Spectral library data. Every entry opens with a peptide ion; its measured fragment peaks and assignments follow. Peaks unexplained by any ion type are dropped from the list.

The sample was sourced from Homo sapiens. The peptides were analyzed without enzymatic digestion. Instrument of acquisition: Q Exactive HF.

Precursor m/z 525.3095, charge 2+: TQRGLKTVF
74.061: 0.07 "a1"
84.081: 0.20 "imm K-17"
86.097: 0.05 "imm L/I"
120.081: 0.07 "imm F"
166.087: 0.18 "y1"
265.156: 0.22 "y2"
329.218: 0.05 "internal KTV"
386.215: 0.09 "b3"
393.236: 0.07 "b7(2+)"
528.324: 0.08 "a5"
556.321: 0.17 "b5"
684.417: 1.00 "b6"
767.455: 0.14 "b7-18"
785.467: 0.12 "b7"
Match confidence: near certain

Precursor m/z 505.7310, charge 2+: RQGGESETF
74.061: 0.45 "imm T"
84.045: 0.14 "imm E-18"
102.056: 0.16 "imm E"
120.081: 0.69 "imm F"
166.087: 1.00 "y1"
249.124: 0.11 "y2-18"
267.134: 0.47 "y2"
496.725: 0.10 "precursor-18(2+)"
528.252: 0.22 "b5"
597.274: 0.16 "b6-18"
615.286: 0.23 "b6"
716.333: 0.32 "a7"
744.328: 0.85 "b7"
817.380: 0.14 "a8"
827.365: 0.08 "b8-18"
845.373: 0.30 "b8"
Match confidence: near certain

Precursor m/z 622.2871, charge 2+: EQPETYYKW
136.076: 0.25 "imm Y"
205.098: 0.15 "y1"
240.098: 0.37 "b2-18"
241.082: 0.18 "b2-17"
258.109: 0.24 "b2"
310.140: 0.13 "internal PET-18"
328.150: 0.16 "internal PET"
333.191: 0.21 "y2"
491.214: 0.17 "internal PETY"
496.255: 0.12 "y3"
654.278: 0.15 "internal PETYY"
760.365: 0.19 "y5"
782.372: 0.19 "internal PETYYK"
986.462: 1.00 "y7"
Match confidence: near certain

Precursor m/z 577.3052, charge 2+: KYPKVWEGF
84.081: 0.98 "imm K-17"
120.081: 0.17 "imm F"
136.076: 0.15 "imm Y"
159.092: 0.10 "imm W"
166.087: 0.25 "y1"
223.108: 0.13 "y2"
274.155: 0.12 "b2-18"
275.139: 0.08 "b2-17"
292.166: 0.12 "b2"
325.224: 0.11 "internal PKV"
334.140: 0.05 "y3-18"
488.288: 0.05 "internal YPKV"
511.303: 0.11 "internal PKVW"
538.231: 0.06 "y4"
640.346: 0.28 "internal PKVWE"
697.366: 0.08 "internal PKVWEG"
765.392: 0.08 "y6"
862.446: 1.00 "y7"
1025.509: 0.18 "y8"
Match confidence: near certain

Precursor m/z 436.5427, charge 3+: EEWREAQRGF
102.056: 0.17 "a1"
120.082: 0.13 "imm F"
159.092: 0.38 "imm W"
173.092: 0.10 "internal EA-28"
201.087: 0.07 "internal EA"
231.098: 0.06 "a2"
241.083: 0.11 "b2-18"
490.240: 0.09 "y4-17"
507.269: 0.39 "y4"
578.305: 0.13 "y5"
583.263: 0.22 "b4-18"
689.337: 0.08 "y6-18"
707.348: 0.11 "y6"
712.306: 0.25 "b5-18"
845.438: 0.23 "y7-18"
863.449: 0.67 "y7"
1031.519: 0.37 "y8-18"
1049.529: 1.00 "y8"
1178.575: 0.15 "y9"
Match confidence: near certain

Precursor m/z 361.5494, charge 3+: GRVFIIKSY
84.082: 0.07 "imm K-17"
86.097: 0.77 "imm L/I"
120.081: 0.33 "imm F"
136.076: 0.03 "imm Y"
197.104: 0.05 "b2-17"
214.131: 0.13 "b2"
242.187: 0.26 "internal IK"
255.650: 0.03 "y4(2+)"
269.114: 0.05 "y2"
285.204: 0.09 "a3"
296.173: 0.02 "b3-17"
313.199: 0.25 "b3"
329.220: 0.05 "internal IKS"
397.209: 0.27 "y3"
432.273: 0.74 "a4"
460.268: 1.00 "b4"
492.282: 0.04 "y4-18"
510.294: 0.33 "y4"
545.356: 0.46 "a5"
573.353: 0.19 "b5"
623.376: 0.04 "y5"
Match confidence: near certain